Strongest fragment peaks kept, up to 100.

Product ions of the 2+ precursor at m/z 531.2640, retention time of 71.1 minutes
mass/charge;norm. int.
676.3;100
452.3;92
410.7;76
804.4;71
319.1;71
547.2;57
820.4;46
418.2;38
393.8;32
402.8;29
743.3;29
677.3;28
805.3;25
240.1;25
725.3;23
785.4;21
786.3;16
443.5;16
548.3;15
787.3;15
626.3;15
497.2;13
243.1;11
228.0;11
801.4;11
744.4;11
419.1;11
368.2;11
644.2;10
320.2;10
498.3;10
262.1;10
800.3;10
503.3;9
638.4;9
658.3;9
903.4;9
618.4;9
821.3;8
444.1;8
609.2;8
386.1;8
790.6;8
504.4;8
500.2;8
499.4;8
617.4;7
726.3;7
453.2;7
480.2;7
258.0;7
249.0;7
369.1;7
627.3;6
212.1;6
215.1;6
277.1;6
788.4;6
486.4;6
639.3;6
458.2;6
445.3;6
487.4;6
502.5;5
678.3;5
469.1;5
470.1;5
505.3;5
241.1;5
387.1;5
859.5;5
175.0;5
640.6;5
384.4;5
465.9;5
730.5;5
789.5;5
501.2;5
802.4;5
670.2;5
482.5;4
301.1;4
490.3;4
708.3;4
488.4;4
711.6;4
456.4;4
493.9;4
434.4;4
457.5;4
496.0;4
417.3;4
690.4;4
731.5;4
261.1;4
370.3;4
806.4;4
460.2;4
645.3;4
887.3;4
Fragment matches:
y1 +R	175.0
y2 +S	262.1
y3 +G	319.1
y4 +V	418.2
y5 +E	547.2
y6 +E	676.3
y7 +Q	804.4
y7 2+	402.8
y8 +V	903.4
y8 2+	452.3
b3 +GTV	258.0
b4 +Q	386.1
b6 +EE	644.2
b7 +V	743.3
b8 +G	800.3
b9 +S	887.3
y3-H2O	301.1
y6-H2O	658.3
y7-H2O 2+	393.8
b3-H2O	240.1
b4-H2O	368.2
b5-H2O	497.2
b6-H2O	626.3
b7-H2O	725.3
y4 isotope	419.1
y5 isotope	548.3
b6 isotope	645.3
y6 isotope	677.3
b7 isotope	744.4
y7 isotope	805.3
Call: GTVQEEVGSR
ID confidence: firm
Alternatives: none
Molecular formula: C42H72N14O18
Theoretical neutral mass: 1060.5149 Da
Backbone bonds with an ion: 8 of 9
Protein's organism: Mesomycoplasma hyopneumoniae
Neutral mass: 1060.513 Da
Specificity: one end was not made by the enzyme
Order taken from the database: G1-T2

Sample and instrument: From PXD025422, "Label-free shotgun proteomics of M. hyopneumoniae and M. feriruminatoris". The study's record names Mesomycoplasma hyopneumoniae 232 and Mycoplasma feriruminatoris. Enzyme used for proteolysis: trypsin. Peptides were fragmented with CID and the spectra were recorded on LTQ Orbitrap Velos. Expect fragment mass errors of up to 0.5 m/z.